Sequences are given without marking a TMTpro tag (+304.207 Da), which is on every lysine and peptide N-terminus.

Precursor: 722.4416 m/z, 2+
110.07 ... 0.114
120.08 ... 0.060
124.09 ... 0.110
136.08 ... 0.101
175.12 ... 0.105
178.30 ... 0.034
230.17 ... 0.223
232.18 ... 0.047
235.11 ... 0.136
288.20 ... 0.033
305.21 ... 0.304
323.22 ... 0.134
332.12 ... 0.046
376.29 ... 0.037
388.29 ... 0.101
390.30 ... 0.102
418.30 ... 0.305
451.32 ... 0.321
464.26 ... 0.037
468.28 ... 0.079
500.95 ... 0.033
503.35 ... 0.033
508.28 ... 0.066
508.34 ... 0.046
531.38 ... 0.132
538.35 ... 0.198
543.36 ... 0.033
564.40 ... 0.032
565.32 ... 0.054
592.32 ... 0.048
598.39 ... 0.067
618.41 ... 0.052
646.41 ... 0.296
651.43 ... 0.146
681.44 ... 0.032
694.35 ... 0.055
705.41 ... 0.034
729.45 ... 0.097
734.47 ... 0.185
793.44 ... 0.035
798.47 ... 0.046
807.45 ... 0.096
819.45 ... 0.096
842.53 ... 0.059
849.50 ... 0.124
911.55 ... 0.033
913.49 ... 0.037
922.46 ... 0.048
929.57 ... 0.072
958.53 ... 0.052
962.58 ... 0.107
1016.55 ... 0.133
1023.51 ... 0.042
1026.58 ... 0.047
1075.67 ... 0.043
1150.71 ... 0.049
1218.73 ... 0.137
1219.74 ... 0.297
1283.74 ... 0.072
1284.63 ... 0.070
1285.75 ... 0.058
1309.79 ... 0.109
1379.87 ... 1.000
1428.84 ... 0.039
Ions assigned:
ion	m/z
y1	451.32
y2	538.35
y3	651.43
y4	798.47
y5	913.49
y6	1026.58
b1	418.30
b2	531.38
b3	646.41
b4	793.44
y4-CH4SO	734.47
y5-CH4SO	849.50
y6-CH4SO	962.58
b4-CH4SO	729.45
b5-CH4SO	842.53
b6-CH4SO	929.57
a1	390.30
a3	618.41
cleaved tag	305.21
Top hit: LLDM[Oxidation]LSK (very strong)
Mods: oxidation on M4; Molecular formula: C52[13C]14H116N10[15N]4O18S; Theoretical neutral mass: 1442.8664 Da; Mass error: +1.6 ppm; Matched intensity: 38%; Backbone bonds with an ion: 6 of 6; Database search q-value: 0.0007; From protein: Rabankyrin-5 (Ankfy1, Q810B6); Order not fixed by the main ion series: none

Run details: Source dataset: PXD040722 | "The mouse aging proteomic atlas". The origin of the sample is Mus musculus. Sample conditions: strain: C57BL/6J; genotype: wild type; mixed in run: ages 6, 15, 24 and 30 months. Protease for the digest: trypsin. MS instrument: Orbitrap Fusion Lumos.